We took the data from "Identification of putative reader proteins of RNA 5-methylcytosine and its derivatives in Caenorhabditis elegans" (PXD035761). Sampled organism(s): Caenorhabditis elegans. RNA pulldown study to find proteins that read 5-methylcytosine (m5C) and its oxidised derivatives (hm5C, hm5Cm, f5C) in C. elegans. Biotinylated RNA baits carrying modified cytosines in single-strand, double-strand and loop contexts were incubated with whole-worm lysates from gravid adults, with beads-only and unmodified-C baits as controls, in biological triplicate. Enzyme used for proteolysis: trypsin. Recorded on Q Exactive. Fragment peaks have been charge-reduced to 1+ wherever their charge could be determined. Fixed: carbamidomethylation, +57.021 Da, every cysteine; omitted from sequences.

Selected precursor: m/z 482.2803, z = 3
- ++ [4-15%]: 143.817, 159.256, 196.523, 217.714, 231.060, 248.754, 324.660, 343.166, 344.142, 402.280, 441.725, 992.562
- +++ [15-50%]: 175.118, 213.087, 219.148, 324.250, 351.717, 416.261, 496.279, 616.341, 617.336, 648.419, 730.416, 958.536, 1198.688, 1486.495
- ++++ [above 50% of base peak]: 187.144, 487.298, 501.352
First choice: FVVRN(+0.98)IVEAAAVR
Chance of being right: 95%
Elemental formula: C65H109N19O18; Explained intensity: 42%; Bonds covered: 7 of 12; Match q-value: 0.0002; Protein's organism: Caenorhabditis elegans; Stretches of unproven order: F1-V2, V3-N5, A10-V12
Labelled peaks:
y5: 487.298
b5: 617.336
y11: 1198.688
y1: 175.118
y4: 416.261
y6: 616.341
b6: 730.416
b8: 958.536
a2: 219.148